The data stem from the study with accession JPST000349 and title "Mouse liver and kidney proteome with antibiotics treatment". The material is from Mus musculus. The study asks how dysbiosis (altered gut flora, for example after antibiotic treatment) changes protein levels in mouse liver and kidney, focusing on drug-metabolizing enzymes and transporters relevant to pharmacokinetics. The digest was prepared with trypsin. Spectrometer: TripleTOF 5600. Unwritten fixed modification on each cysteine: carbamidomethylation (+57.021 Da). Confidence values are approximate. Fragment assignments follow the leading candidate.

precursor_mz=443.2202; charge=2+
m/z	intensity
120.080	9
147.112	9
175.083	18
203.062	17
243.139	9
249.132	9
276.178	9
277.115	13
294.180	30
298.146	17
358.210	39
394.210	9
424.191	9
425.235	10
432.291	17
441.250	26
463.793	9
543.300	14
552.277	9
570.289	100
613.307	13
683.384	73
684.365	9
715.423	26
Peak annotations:
y1 147.112
y2 294.180
y3 441.250
y4 570.289
y5 683.384
y4-H2O 552.277
int(EF) 277.115
immonium F 120.080
Possible peptides:
#1 DSIEFFK (confidence 99%)
PTMs: none
Molecular formula: C42H60N8O13
Calculated mass: 884.4280 Da
Intensity explained: 54%
Bond coverage: 5 of 6
Neutral mass: 884.426 Da
Order not fixed by the main ion series: D1-S2